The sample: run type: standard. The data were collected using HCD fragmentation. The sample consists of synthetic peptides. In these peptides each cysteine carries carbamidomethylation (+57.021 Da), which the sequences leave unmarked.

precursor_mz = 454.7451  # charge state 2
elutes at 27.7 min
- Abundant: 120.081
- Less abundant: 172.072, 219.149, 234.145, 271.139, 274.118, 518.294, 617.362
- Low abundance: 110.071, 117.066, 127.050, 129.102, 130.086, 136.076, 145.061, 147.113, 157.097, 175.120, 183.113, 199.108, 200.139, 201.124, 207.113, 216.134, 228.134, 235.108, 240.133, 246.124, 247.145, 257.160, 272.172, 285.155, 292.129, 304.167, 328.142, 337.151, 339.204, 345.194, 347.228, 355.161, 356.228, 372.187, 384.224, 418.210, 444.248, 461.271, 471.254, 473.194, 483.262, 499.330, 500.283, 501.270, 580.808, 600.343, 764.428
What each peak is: 117.07 a2 | 120.08 Imm-F | 127.05 b2-H2O | 129.10 y1-H2O | 130.09 y1-NH3 | 145.06 b2 | 147.11 y1 | 157.10 internal VG | 172.07 internal GN | 183.11 internal IS-H2O | 200.14 internal NI-CO | 201.12 internal IS | 207.11 internal SF-CO | 216.13 y2-H2O | 219.15 internal FV-CO | 228.13 internal NI | 234.15 y2 | 235.11 internal SF | 247.15 internal FV | 271.14 internal VGN | 274.12 b3-H2O | 285.16 internal GNI | 292.13 b3 | 304.17 internal FVG | 347.23 y3 | 372.19 internal GNIS | 384.22 internal VGNI | 418.21 internal FVGN | 444.25 y4-NH3 | 461.27 y4 | 500.28 y5-H2O | 501.27 y5-NH3 | 518.29 y5 | 617.36 y6 | 764.43 y7
Assignment: GSFVGNISK
Reliability: 99%
Modified residues: none | Formula: C40H65N11O13 | Explained intensity: 88% | Neutral mass: 907.476 Da